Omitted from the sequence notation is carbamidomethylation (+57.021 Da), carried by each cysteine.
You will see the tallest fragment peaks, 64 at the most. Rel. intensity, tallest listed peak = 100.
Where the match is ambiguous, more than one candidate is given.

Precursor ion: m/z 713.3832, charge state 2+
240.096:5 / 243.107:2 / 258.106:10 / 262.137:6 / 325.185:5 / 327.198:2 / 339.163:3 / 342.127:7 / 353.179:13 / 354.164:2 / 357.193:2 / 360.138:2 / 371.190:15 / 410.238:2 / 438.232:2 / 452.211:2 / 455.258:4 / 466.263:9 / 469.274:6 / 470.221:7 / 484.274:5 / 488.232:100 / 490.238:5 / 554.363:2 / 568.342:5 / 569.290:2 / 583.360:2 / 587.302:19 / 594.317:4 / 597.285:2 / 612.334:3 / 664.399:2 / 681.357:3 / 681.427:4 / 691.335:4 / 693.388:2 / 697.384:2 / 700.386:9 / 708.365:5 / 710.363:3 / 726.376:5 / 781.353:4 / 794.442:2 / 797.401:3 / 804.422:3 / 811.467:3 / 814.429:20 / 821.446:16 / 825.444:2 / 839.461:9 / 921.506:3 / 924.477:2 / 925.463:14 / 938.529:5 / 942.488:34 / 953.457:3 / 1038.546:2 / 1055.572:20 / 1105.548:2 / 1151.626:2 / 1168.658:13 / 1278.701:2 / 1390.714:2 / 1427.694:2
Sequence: EQLIQNLVPEDK (0.99)
Mods: none | Elemental formula: C62H104N16O22 | Intensity explained: 83% | Bonds covered: 8 of 11 | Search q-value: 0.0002 | Source protein: L-lactate dehydrogenase C chain (Ldhc, P00342) | Measured neutral mass: 1424.752 Da | Residues the ladder does not order: E1-Q2, P9-E10, D11-K12
Peak identities:
240.096:5 "b(2)-H2O" / 243.107:2 "int. QN" / 258.106:10 "b(2)" / 262.137:6 "y(2)" / 325.185:5 "?" / 327.198:2 "?" / 339.163:3 "?" / 342.127:7 "int. PED" / 353.179:13 "b(3)-H2O" / 354.164:2 "b(3)-NH3" / 357.193:2 "?" / 360.138:2 "?" / 371.190:15 "b(3)" / 410.238:2 "?" / 438.232:2 "?" / 452.211:2 "?" / 455.258:4 "int. QNLV" / 466.263:9 "b(4)-H2O" / 469.274:6 "int. LIQN" / 470.221:7 "y(4)-H2O" / 484.274:5 "b(4)" / 488.232:100 "y(4)" / 490.238:5 "?" / 554.363:2 "?" / 568.342:5 "?" / 569.290:2 "y(5)-H2O" / 583.360:2 "?" / 587.302:19 "y(5)" / 594.317:4 "b(5)-H2O" / 597.285:2 "?" / 612.334:3 "b(5)" / 664.399:2 "?" / 681.357:3 "?" / 681.427:4 "?" / 691.335:4 "?" / 693.388:2 "?" / 697.384:2 "?" / 700.386:9 "y(6)" / 708.365:5 "b(6)-H2O" / 710.363:3 "?" / 726.376:5 "b(6)" / 781.353:4 "?" / 794.442:2 "?" / 797.401:3 "y(7)-NH3" / 804.422:3 "?" / 811.467:3 "a(7)" / 814.429:20 "y(7)" / 821.446:16 "b(7)-H2O" / 825.444:2 "?" / 839.461:9 "b(7)" / 921.506:3 "b(8)-NH3" / 924.477:2 "y(8)-H2O" / 925.463:14 "y(8)-NH3" / 938.529:5 "b(8)" / 942.488:34 "y(8)" / 953.457:3 "?" / 1038.546:2 "y(9)-NH3" / 1055.572:20 "y(9)" / 1105.548:2 "?" / 1151.626:2 "y(10)-NH3" / 1168.658:13 "y(10)" / 1278.701:2 "y(11)-H2O" / 1390.714:2 "?" / 1427.694:2 "?"

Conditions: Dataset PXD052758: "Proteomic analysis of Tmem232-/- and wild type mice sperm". Organism of origin: Mus musculus. Sample conditions: material: sperm from caudal epididymis; time: 8 weeks old; multiplexed genotypes: Tmem232 knockout and wild type. Digestion: trypsin. Tandem mass spectra were obtained on timsTOF Pro. Fragment m/z values are singly charged equivalents where a charge could be assigned, and as recorded otherwise.